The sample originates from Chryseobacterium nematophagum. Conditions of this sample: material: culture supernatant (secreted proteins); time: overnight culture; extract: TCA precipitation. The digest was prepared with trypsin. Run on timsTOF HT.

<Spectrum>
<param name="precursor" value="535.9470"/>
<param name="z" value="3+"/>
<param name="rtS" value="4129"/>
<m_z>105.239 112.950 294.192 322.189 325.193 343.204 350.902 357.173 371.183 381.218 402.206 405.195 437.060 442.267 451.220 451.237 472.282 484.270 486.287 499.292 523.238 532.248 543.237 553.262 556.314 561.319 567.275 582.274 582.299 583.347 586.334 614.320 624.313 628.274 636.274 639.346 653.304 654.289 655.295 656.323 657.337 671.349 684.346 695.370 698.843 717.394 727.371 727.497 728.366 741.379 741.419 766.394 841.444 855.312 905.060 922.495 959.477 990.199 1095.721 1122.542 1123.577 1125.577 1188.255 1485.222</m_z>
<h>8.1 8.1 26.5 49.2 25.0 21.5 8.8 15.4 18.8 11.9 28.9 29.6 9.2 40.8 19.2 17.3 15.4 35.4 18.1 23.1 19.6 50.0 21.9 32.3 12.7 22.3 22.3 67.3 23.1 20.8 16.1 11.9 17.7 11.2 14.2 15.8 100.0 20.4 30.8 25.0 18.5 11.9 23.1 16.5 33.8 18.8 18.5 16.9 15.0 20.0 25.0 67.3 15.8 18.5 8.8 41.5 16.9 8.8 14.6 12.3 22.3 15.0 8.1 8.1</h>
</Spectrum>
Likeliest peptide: AADLIAEGVIAMEFR
Confidence: 0.99
PTMs: none | Calculated mass: 1604.8232 Da | Explained intensity: 33% | Bond coverage: 8 of 14 | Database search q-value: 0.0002 | Source protein: Dihydrolipoyl dehydrogenase (lpdA, A0A3M7TIV1) | Species: Chryseobacterium nematophagum
Annotation: 322.189 [y2 +FR], 451.237 [y3 +E], 582.274 [y4 +M], 653.304 [y5 +A], 766.394 [y6 +I], 922.495 [y8 +GV], 1122.542 [y10 +AE], 484.270 [b5], 684.346 [b7 +AE], 741.379 [b8 +G], 636.274 [y5-NH3], 553.262 [y10-NH3 2+]